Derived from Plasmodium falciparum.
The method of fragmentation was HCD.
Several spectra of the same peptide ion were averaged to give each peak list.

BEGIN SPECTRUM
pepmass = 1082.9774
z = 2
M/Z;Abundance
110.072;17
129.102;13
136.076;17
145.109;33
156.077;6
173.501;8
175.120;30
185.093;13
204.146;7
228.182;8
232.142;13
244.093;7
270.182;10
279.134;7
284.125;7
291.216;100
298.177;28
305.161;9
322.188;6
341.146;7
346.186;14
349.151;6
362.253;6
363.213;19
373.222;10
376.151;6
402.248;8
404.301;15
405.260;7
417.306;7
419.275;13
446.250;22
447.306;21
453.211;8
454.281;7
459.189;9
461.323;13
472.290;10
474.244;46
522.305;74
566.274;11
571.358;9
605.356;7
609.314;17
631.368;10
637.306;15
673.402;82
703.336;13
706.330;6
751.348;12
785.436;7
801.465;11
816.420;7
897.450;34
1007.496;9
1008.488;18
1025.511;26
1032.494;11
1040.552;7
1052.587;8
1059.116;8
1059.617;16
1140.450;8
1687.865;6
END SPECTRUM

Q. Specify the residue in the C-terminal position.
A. Arginine, R.

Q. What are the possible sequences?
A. {"(itraq4)-SNQYNC(cam)NDQPYDSLFR": "high"}

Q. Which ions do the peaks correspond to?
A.
  522.305 y4
  474.244 b3
  897.450 y7
  145.109 intact tag
  175.120 y1
  1025.511 y8
  446.250 a3
  1008.488 y8-NH3
  136.076 imm Y
  609.314 a4
  637.306 b4
  346.186 b2
  232.142 b1
  751.348 b5
  305.161 y2-NH3
  1007.496 y8-H2O
  1140.450 b8
  204.146 a1
  341.146 internal-DQP
  322.188 y2
  376.151 internal-PYD

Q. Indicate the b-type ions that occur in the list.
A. b1, b2, b3, b4, b5 and b8.

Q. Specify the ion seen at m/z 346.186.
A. m/z 346.186 is b2: the first 2 residues (SN), charge 1+.

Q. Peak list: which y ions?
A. y1, y2, y4, y7 and y8.